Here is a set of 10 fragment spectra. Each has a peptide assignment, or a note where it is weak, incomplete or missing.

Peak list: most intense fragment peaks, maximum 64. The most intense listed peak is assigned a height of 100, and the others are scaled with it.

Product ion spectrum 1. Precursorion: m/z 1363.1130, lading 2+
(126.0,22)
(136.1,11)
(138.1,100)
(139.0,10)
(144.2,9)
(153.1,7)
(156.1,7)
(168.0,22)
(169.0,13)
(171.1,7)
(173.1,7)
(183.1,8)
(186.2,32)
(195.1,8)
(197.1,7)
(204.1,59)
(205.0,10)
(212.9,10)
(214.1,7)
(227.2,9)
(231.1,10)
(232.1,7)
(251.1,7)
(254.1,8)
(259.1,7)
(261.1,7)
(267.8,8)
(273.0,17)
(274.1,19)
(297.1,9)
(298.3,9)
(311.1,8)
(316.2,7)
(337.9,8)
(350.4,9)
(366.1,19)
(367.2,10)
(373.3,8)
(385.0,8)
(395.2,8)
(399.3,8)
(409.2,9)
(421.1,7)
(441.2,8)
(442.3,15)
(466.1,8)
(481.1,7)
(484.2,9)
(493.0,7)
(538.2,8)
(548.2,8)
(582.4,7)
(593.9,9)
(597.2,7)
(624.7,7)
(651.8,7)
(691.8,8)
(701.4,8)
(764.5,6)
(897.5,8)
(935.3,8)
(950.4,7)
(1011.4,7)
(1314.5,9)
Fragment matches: no assignments
Candidates: not identified

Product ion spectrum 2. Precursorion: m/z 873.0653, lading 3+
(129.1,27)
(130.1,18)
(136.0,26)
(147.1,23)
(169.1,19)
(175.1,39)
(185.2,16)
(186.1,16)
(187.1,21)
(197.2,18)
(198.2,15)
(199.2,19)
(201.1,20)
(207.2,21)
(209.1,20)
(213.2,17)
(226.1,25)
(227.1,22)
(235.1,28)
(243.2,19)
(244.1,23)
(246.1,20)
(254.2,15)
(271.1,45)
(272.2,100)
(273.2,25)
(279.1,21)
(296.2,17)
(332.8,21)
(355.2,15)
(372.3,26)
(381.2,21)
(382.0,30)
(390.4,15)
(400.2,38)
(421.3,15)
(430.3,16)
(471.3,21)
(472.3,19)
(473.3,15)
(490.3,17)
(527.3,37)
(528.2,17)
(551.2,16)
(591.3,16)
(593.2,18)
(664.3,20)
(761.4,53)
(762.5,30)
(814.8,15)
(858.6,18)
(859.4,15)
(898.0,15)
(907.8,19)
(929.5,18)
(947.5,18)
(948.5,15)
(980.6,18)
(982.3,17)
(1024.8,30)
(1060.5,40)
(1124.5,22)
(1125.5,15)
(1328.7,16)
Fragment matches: no assignments
Candidates: no confident match

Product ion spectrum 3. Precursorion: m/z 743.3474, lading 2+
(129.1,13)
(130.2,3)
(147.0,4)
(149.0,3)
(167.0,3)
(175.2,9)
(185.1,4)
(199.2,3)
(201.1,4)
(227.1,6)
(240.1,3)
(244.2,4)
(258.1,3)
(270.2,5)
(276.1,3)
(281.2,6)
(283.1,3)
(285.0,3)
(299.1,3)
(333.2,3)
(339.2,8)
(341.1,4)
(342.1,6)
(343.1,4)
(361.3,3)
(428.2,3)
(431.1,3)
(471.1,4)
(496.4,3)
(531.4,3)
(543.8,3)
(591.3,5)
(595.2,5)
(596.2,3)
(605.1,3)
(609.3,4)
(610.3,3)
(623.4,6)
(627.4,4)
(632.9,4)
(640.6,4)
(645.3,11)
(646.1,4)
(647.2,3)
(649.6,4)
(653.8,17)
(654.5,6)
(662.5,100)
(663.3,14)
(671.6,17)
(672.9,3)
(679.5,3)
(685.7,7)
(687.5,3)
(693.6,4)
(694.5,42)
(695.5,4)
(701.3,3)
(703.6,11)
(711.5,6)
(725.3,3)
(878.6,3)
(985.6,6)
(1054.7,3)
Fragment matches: no assignments
Candidates: unassigned

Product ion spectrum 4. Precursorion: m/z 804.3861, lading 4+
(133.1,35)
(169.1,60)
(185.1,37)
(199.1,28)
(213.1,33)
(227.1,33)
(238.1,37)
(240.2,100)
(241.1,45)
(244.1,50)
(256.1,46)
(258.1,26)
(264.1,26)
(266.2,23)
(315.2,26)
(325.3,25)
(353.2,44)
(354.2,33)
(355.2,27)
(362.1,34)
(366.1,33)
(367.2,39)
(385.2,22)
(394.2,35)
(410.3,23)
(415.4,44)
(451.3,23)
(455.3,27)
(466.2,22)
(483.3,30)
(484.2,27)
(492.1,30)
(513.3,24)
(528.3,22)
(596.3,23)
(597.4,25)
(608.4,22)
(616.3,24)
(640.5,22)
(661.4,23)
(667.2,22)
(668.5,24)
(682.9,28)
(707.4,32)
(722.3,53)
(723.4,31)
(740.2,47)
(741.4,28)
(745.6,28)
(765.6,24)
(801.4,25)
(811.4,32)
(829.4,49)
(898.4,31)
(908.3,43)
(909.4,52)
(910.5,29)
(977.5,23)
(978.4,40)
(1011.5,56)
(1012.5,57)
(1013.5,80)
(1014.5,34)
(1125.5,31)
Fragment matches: no assignments
Candidates: no reliable match

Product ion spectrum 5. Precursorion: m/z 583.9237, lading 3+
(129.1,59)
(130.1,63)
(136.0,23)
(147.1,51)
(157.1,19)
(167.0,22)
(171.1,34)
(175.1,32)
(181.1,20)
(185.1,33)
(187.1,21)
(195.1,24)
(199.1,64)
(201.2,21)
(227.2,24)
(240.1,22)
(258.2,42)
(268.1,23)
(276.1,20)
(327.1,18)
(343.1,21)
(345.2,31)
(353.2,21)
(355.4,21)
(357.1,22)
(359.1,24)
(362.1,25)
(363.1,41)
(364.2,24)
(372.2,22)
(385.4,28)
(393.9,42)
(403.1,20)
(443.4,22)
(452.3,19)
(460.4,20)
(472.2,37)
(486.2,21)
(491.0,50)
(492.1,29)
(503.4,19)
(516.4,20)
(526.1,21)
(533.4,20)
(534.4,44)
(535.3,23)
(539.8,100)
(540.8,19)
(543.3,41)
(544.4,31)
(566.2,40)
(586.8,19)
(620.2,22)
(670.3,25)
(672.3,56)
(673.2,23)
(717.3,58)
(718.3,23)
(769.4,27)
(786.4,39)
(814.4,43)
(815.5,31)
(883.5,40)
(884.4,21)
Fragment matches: no assignments
Candidates: not identified

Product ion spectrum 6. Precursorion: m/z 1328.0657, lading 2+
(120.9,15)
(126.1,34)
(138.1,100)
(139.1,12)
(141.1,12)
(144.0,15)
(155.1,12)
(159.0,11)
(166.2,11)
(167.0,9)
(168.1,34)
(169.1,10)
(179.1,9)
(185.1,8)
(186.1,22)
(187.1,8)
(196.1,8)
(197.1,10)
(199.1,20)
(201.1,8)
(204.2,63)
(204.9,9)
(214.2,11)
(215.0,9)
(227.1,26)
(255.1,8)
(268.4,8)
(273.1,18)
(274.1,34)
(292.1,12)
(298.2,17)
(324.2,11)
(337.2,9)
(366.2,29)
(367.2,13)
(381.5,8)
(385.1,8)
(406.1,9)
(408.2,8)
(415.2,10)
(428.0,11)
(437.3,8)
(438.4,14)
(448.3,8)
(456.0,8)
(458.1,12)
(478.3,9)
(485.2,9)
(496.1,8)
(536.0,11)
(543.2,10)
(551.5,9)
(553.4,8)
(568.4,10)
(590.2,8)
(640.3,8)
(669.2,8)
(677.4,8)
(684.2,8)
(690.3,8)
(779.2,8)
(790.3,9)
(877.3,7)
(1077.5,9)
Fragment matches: no assignments
Candidates: none found

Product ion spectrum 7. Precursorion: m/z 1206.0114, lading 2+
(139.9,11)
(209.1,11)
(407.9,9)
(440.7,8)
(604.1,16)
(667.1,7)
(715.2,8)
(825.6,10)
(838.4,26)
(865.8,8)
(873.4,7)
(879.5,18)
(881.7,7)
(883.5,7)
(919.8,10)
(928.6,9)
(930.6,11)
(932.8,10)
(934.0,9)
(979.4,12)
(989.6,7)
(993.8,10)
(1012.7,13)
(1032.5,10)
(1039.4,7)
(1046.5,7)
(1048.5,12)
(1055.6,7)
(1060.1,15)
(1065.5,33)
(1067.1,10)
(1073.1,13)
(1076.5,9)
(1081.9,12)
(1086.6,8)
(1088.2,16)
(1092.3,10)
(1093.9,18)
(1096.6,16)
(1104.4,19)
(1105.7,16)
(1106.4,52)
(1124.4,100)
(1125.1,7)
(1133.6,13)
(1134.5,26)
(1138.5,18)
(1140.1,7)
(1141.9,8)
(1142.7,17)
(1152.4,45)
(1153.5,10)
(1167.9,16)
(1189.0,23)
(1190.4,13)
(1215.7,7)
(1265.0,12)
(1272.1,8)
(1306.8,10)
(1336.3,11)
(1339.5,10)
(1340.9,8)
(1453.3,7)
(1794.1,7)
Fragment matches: no assignments
Candidates: no peptide assigned

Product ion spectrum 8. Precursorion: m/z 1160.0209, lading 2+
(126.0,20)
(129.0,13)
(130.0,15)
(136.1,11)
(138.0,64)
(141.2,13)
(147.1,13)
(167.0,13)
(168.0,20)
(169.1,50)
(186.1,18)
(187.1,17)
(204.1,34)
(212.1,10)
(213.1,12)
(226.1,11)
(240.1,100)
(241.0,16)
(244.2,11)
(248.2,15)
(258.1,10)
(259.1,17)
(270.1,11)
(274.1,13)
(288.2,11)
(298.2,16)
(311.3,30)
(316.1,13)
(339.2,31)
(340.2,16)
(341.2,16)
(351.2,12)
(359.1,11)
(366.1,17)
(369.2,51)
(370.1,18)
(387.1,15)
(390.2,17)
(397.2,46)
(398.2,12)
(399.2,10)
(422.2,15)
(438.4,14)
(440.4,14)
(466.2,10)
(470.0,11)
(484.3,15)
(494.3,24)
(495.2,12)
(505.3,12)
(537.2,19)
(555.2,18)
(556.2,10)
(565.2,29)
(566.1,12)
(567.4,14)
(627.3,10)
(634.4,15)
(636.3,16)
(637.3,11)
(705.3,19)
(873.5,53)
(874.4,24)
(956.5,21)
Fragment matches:
147.1,y(1) +K
248.2,y(2) +T
390.2,y(4) +AA
505.3,y(5) +D
634.4,y(6) +E
705.3,y(7) +A
873.5,y(9) +PA
298.2,b(3) +[Ammonia-loss]-QAD
397.2,b(4) +V
494.3,b(5) +P
565.2,b(6) +A
636.3,b(7) +A
130.0,y(1)-17
956.5,y(10)-98
270.1,a(3)
369.2,a(4)
466.2,a(5)
537.2,a(6)
398.2,b(4) 13C
566.1,b(6) 13C
874.4,y(9) 13C
Candidates:
1) [Ammonia-loss]-QADVPAAVTDAAATT[Phospho]PAAEDAATK 0.85
2) [Ammonia-loss]-QADVPAAVTDAAAT[Phospho]TPAAEDAATK 0.10
Localization is not certain.
Modifications: ammonia loss on the N-terminus and phosphorylation on T15; Mass error: -1.8 ppm; Bond coverage: 12 of 23; Protein's organism: Mus musculus

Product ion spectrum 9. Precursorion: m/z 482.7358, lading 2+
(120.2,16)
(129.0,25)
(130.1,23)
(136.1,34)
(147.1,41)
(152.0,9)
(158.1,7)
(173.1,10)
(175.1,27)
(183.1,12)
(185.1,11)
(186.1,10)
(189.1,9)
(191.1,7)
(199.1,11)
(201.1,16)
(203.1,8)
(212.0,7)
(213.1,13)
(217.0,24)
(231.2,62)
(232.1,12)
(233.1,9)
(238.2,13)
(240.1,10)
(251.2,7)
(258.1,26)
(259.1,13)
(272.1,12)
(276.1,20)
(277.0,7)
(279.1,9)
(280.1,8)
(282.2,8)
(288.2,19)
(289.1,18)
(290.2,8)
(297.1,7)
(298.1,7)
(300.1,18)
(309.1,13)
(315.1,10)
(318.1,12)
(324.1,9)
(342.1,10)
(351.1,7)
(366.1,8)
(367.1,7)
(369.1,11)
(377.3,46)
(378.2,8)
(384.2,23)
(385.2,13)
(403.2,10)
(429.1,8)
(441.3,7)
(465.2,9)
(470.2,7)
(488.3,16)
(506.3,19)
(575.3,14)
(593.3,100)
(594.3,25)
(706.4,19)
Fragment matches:
147.1,y(1) +K
506.3,y(4) +PM[Oxidation]D
593.3,y(5) +S
297.1,y(5)(2+)
706.4,y(6) +L
258.1,b(2) +WA
488.3,y(4)-18
575.3,y(5)-18
240.1,b(2)-18
441.3,b(4)-17
594.3,y(5) 13C
Candidates:
1) WALSPM[Oxidation]DK at M+1 0.98
Modifications: oxidation on M6; Bond coverage: 4 of 7

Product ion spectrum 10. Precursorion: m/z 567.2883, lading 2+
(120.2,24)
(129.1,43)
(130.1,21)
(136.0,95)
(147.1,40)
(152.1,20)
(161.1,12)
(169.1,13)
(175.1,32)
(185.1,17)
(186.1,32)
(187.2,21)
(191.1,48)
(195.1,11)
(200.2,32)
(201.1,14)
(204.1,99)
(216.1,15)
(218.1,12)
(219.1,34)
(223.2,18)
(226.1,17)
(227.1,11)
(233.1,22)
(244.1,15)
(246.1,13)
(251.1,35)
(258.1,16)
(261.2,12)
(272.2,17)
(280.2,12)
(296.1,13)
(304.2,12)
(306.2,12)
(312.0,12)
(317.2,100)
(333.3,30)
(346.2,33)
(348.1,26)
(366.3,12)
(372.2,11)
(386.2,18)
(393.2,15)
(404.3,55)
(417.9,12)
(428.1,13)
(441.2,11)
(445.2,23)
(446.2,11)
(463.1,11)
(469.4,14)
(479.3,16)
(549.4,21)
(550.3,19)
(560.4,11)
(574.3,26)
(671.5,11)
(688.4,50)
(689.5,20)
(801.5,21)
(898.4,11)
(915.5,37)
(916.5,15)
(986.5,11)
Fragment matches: no assignments
Candidates: none found

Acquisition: The analysed material came from Mus musculus. The instrument was Orbitrap Fusion Lumos. Low-resolution MS/MS; allow 0.5 m/z on fragment masses.